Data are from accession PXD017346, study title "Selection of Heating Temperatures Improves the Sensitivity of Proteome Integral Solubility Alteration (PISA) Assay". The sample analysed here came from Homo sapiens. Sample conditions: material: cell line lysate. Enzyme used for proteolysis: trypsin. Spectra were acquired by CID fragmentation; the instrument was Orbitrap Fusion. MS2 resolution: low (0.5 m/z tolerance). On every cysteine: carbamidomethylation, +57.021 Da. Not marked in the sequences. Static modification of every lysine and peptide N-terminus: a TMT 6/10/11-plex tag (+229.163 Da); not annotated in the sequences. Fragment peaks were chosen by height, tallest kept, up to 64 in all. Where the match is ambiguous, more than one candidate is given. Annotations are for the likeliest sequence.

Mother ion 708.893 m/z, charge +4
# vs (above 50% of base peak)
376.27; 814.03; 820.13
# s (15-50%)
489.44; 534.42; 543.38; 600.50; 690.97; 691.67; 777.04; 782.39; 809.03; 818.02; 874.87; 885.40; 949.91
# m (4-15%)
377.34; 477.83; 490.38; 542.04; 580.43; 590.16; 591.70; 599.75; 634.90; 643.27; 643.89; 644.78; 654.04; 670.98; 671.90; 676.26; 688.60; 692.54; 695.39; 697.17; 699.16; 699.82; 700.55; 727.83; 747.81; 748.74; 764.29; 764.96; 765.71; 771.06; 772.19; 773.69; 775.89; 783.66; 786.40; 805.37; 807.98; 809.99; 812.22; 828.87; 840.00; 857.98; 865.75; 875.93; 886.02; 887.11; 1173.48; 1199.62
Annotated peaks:
376.27 y1
489.44 y2
590.16 y3
818.02 y12(2+)
874.87 y13(2+)
885.40 b6
643.27 b10(2+)
699.82 b11(2+)
764.29 b12(2+)
949.91 b15(2+)
809.03 y12-18(2+)
690.97 b11-18(2+)
377.34 y1 iso1
490.38 y2 iso1
Candidate: EDQLGLSLLSLEQLESEETLK
Probability correct: 0.90
Modified residues: only the fixed ones
Chemical formula: C118[13C]8H212N26[15N]2O44
Calculated monoisotopic mass: 2831.5421 Da
Intensity explained: 32%
Backbone bonds with an ion: 10 of 20
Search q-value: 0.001
Organism: Homo sapiens